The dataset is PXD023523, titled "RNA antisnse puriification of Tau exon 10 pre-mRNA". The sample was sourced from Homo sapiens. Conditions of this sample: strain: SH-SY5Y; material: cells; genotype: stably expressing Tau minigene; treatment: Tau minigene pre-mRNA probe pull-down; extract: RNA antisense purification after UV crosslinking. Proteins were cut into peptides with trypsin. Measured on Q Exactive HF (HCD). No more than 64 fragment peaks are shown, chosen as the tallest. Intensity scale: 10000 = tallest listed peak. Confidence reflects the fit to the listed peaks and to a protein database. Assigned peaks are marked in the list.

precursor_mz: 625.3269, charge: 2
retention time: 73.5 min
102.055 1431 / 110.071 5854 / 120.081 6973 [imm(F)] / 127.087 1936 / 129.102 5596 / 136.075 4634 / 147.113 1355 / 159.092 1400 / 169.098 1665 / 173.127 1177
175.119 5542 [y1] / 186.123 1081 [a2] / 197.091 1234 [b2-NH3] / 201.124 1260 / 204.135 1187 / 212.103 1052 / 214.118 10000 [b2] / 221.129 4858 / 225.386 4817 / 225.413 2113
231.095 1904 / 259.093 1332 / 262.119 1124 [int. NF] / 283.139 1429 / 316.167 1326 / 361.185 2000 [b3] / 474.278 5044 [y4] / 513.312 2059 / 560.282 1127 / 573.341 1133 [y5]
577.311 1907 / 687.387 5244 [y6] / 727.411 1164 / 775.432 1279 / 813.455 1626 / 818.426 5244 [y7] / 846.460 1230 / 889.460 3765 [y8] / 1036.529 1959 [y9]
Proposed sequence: VNFAMNVGK[+43.0058]AR
Assignment confidence: strong
Calculated mass: 1248.6397 Da | Matched intensity: 47% | Cleavages seen: 7 of 10 | From protein: Pyruvate kinase PKM (PKM, P14618) | Protein positions: 490-500 | Species: Homo sapiens | Neutral mass: 1248.639 Da | Residues the ladder does not order: V1-N2, G8-A10